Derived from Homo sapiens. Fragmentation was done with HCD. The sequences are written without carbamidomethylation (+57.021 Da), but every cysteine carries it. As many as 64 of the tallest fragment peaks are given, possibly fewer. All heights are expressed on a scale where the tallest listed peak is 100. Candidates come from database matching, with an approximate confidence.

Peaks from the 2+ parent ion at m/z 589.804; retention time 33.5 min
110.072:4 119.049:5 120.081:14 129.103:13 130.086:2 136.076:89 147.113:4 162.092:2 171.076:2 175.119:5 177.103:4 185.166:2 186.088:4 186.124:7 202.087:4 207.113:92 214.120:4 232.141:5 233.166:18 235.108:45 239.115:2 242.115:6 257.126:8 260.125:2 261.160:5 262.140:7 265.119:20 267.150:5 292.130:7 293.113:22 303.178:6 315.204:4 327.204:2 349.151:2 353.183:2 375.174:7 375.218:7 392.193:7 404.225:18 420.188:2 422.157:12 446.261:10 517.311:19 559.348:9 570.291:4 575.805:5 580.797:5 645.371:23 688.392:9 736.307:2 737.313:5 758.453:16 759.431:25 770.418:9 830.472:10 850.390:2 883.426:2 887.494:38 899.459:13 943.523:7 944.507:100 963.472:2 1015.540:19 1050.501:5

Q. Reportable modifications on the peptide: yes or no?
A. Yes. Reportable: deamidation on Q7.

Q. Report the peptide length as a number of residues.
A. 12 residues.

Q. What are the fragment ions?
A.
- 147.11: y(1) +K
- 262.14: y(2) +D
- 446.26: y(4) +AL
- 559.35: y(5) +L
- 688.39: y(6) +Q[Deamidated]
- 759.43: y(7) +A
- 830.47: y(8) +A
- 887.49: y(9) +G
- 944.51: y(10) +G
- 1015.54: y(11) +A
- 235.11: b(2) +YA
- 292.13: b(3) +G
- 349.15: b(4) +G
- 420.19: b(5) +A
- 129.10: y(1)-H2O
- 130.09: y(1)-NH3
- 899.46: b(10)-H2O
- 207.11: a(2)
- 392.19: a(5)
- 580.80: precursor-H2O^2
- 186.09: AGG internal
- 257.13: AGGA internal
- 136.08: imm. Y

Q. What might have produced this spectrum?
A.
* YAGGAAQ[Deamidated]LALDK: probable, 90%

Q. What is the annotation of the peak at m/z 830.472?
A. The signal at m/z 830.472 is annotated y(8): the last 8 residues (AAQLALDK), charge 1+.